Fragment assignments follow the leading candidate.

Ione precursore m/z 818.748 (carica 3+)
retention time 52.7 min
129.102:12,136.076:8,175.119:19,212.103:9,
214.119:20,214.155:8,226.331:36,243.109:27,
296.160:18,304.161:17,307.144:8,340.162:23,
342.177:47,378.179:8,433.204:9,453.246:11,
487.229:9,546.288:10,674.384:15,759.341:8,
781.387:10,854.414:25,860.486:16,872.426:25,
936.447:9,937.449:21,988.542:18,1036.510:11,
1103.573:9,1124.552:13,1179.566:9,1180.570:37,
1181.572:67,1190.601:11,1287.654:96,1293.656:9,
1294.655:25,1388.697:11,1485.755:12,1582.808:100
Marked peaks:
175.119  y(1)
212.103  internal-PN
243.109  internal-NQ
296.160  internal-PPT
304.161  y(2)
340.162  internal-PNQ
433.204  y(3)
453.246  b(4)
487.229  internal-PNQF
546.288  y(4)
674.384  y(5)
854.414  b(8)-H2O
860.486  y(7)
872.426  b(8)
988.542  y(8)
1103.573  y(9)
1190.601  y(10)
1287.654  y(11)
1388.697  y(12)
1485.755  y(13)
1582.808  y(14)
Putative peptide: IPNQFQGSPPTPSDQSVKIEER
Match confidence: confident, 99%
Modifications: none
Formula: C106H168N30O37
Backbone bonds with an ion: 14 of 21
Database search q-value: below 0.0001
Protein match: Heme-binding protein 1 (Hebp1, A0A9K3Y6Z3)
Residues: 104-125
Precursor neutral mass: 2453.222 Da
Residues the ladder does not order: I1-Q4, F5-S8, S16-V17
Further peaks fit a co-eluting peptide: VNQIGSVTESLQAC[Carbamidomethyl]K, charge 2, m/z 817.41; its peaks: b(2) 214.119, y(2) 307.144, b(3) 342.177, y(3) 378.179, y(8) 936.447, y(11) 1179.566

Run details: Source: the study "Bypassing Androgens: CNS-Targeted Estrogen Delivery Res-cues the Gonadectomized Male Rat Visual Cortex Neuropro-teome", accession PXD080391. In terms of species, the sample is from Rattus norvegicus. Visual cortex homogenized in 8 M urea, reduced, alkylated, trypsin digested, C18 cleanup; nanoLC on PepMap Neo C18 with Orbitrap Exploris 480, positive mode, DDA (90 min gradient) and DIA (60 min, variable 8 m/z windows). The sample: strain: Brown Norway; material: visual cortex; treatment: orchiectomy. Digestion was done with trypsin. The instrument was Orbitrap Exploris 480.